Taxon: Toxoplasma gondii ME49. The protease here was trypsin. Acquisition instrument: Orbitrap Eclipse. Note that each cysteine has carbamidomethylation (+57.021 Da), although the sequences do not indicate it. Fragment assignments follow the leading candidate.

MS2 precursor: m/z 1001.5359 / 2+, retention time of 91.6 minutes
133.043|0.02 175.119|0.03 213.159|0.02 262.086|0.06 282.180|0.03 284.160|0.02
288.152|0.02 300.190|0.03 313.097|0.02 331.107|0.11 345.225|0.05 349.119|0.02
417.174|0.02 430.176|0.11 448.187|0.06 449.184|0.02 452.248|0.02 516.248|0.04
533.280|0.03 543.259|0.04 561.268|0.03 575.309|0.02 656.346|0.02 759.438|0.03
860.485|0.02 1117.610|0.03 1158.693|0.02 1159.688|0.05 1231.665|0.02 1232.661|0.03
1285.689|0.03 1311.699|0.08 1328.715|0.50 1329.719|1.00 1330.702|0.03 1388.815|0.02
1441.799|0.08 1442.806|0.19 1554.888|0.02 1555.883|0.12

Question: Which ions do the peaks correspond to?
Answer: {"1328.715": "y13", "430.176": "b4-H2O", "331.107": "b3-H2O", "1311.699": "y13-NH3", "1441.799": "y14", "448.187": "b4", "262.086": "b2", "345.225": "y3", "543.259": "b5-H2O", "282.180": "int(SVL-H2O)", "300.190": "int(SVL)", "1117.610": "y11", "1232.661": "y12 M+1", "175.119": "y1", "759.438": "y7", "561.268": "b5", "349.119": "b3", "860.485": "y8", "656.346": "b6-H2O", "575.309": "y5", "1231.665": "y12", "213.159": "int(VL)", "133.043": "a1", "1554.888": "y15"}

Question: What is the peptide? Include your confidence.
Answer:
#1 CTSVLLPNGTVTALTEGIR - secure

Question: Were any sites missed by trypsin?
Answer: Missed cleavages: none.

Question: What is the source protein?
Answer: P-type Ca(2+) transporter (TGRH88_074790, A0A7J6K4B9), residues 663 to 681 (not unique: other genes encoding it, 1).

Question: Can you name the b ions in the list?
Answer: b2, b3, b4 and b5.